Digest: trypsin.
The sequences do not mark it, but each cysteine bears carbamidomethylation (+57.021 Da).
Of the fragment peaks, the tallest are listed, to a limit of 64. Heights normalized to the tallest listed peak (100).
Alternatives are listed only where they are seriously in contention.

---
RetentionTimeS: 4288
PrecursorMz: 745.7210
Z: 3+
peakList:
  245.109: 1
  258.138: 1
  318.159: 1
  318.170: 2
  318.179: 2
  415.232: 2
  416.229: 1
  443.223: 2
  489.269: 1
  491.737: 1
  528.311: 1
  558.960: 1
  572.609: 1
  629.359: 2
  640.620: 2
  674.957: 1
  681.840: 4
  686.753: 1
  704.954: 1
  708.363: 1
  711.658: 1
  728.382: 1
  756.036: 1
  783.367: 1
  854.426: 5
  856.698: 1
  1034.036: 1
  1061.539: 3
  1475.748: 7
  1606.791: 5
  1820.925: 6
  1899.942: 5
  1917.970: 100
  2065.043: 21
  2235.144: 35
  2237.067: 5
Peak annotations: 681.840 y(12) 2+, 1475.748 y(13) +I, 1606.791 y(14) +M, 854.426 y(15) 2+ +T, 1820.925 y(16) +I, 1917.970 y(17) +P, 2065.043 y(18) +F, 1061.539 y(19) 2+ +G, 318.179 b(3) +IGF, 415.232 b(4) +P, 528.311 b(5) +I, 629.359 b(6) +T, 1899.942 y(17)-H2O, 2235.144 precursor
Leading candidate: IGFPITMISNGPGRDDIIYR
Confidence in the match: probable
Next best: none
Mods: none
Calculated monoisotopic mass: 2234.1518 Da
Precursor mass error: -4.7 ppm
Order not shown by the fragments: S9-R20